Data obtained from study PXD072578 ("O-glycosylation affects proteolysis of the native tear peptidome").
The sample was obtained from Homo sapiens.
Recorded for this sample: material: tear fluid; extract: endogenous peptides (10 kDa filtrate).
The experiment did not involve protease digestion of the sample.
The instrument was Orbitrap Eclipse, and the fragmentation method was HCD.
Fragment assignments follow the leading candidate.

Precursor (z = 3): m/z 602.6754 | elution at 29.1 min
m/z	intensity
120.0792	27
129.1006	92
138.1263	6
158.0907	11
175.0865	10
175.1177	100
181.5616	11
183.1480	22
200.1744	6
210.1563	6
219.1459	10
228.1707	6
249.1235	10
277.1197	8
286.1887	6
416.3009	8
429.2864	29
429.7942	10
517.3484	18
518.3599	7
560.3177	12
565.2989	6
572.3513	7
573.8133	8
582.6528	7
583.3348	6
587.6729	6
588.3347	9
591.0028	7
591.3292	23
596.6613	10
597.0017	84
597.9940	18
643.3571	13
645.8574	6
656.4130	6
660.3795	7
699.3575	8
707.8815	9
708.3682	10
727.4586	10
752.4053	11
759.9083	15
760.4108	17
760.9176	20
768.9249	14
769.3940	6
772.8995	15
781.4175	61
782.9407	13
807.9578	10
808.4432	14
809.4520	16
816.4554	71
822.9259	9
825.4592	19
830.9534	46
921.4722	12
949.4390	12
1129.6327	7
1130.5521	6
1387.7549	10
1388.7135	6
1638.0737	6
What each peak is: 120.0792 imm(F), 158.0907 y1-17, 175.1177 y1, 200.1744 a2, 210.1563 b2-18, 228.1707 b2, 249.1235 FE-28 internal, 277.1197 FE internal, 286.1887 y2-17, 416.3009 y3, 429.2864 y7^2, 517.3484 y4, 573.8133 y9^2, 597.0017 parent-17^3, 643.3571 b5-17, 656.4130 y5-17, 660.3795 b5, 707.8815 y11-17^2, 727.4586 y6-17, 752.4053 b12^2, 781.4175 y12-17^2, 807.9578 b13-17^2, 816.4554 b13^2, 830.9534 y13-17^2, 949.4390 b7, 1129.6327 y9-17
Top candidate: KVFERC[+57.0215]ELARTLKR (near certain, 99%)
Calculated mass: 1805.0094 Da | Precursor mass error: -2.8 ppm | Explained intensity: 54% | Backbone bonds with an ion: 7 of 13 | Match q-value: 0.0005 | Precursor neutral mass: 1805.004 Da